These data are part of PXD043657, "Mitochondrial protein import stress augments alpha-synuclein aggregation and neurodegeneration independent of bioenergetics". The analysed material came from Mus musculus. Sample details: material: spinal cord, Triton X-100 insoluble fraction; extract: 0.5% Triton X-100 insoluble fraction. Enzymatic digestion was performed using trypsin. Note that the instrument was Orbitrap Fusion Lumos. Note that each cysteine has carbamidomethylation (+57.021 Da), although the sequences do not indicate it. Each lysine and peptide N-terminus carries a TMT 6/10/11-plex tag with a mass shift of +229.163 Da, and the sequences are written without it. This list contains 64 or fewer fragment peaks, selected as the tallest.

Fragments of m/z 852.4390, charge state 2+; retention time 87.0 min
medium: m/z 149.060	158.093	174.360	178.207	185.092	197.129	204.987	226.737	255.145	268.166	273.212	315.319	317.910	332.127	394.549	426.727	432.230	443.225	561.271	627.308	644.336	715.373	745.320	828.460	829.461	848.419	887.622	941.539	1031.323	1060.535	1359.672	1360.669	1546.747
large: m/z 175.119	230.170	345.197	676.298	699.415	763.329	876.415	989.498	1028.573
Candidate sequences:
* DSEDSLLAPSLGDR (99%)
Modified residues: only the fixed ones
Chemical formula: C68[13C]4H119N18[15N]O28
Mass error: +3.4 ppm
Matched intensity: 69%
Bonds covered: 9 of 13
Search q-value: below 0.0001
Protein: Erythrocyte membrane protein band 4.1 like 1 (Epb41l1, E9PV14)
Organism: Mus musculus
Neutral mass: 1702.863 Da
Fragment assignments: y1-NH3 158.093; y1 175.119; int PS 185.092; intact tag 230.170; b1 345.197; b2 432.230; y4-NH3 443.225; b3 561.271; y6-NH3 627.308; y6 644.336; b4 676.298; y7 715.373; b5-H2O 745.320; b5 763.329; y8 828.460; a6 848.419; b6 876.415; y9 941.539; b7 989.498; y10 1028.573; b8 1060.535; y13 1359.672; y13 M+1 1360.669